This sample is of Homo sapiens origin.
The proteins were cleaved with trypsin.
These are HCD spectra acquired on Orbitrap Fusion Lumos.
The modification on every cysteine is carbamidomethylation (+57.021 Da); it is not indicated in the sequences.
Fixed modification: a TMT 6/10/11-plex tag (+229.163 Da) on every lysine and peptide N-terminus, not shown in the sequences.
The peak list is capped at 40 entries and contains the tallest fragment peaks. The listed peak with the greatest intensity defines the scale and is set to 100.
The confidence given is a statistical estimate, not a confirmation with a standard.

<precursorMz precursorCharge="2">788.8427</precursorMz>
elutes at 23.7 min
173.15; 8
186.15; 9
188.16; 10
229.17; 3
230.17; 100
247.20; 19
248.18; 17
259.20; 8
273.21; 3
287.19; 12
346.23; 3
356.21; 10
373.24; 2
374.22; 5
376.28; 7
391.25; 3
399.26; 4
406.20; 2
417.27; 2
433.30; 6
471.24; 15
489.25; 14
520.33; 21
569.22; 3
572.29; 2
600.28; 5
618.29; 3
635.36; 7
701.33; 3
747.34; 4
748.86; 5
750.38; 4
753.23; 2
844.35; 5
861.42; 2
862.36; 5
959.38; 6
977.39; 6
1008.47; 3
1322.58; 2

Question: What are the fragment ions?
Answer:
376.28  y1 +K
433.30  y2 +G
520.33  y3 +S
635.36  y4 +D
750.38  y5 +D
1008.47  y7 +EE
287.19  b1 +G
569.22  b3 +S[Phospho]D
861.42  y6-H2O
356.21  b2-H3PO4
471.24  b3-H3PO4
600.28  b4-H3PO4
844.35  b6-H3PO4
959.38  b7-H3PO4
259.20  a1
230.17  tag ion

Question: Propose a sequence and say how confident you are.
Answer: GS[Phospho]DEEDDSGK [99%]

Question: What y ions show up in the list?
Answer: y1, y2, y3, y4, y5 and y7.